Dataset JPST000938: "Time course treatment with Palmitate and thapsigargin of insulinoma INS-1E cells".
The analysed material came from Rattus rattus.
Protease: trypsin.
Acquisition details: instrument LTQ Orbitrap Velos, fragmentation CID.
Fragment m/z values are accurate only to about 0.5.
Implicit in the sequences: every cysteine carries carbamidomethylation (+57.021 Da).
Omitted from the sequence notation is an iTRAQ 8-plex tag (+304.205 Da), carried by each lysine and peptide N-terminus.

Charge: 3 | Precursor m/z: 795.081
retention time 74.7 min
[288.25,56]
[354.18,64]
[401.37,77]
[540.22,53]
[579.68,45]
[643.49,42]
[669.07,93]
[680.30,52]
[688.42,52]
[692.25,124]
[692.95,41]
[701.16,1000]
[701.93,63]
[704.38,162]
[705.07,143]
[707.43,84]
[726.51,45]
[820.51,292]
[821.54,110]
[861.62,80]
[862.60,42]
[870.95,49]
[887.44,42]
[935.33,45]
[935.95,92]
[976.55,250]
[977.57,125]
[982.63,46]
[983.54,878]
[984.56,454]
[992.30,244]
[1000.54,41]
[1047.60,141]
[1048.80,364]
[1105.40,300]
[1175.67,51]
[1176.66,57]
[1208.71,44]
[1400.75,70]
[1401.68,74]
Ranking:
#1 CLEIYPQQADAM[Oxidation]ELLLR (firm, 99%)
PTMs: oxidation on M12
Molecular formula: C97[13C]7H171N26[15N]O32S2
Theoretical neutral mass: 2382.2230 Da
Bond coverage: 11 of 16
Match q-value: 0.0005
Measured neutral mass: 2382.221 Da
Stretches of unproven order: C1-E3, P6-Q7, A11-M12, E13-L14
Peaks accounted for: y2 288.25 | y3 401.37 | y5 643.49 | y7 861.62 | y8 976.55 | y9 1047.60 | y10 1175.67 | y12 1400.75 | y12^2 701.16 | b3 707.43 | b3^2 354.18 | b4 820.51 | b5 983.54 | b7 1208.71 | b8^2 669.07 | b9^2 704.38 | b12^2 870.95 | b14^2 992.30 | b15^2 1048.80 | b16^2 1105.40 | y12-18^2 or y12-17^2 692.25 | b4 iso1 821.54 | y7 iso1 862.60 | y8 iso1 977.57 | b5 iso1 984.56 | y12 iso1 1401.68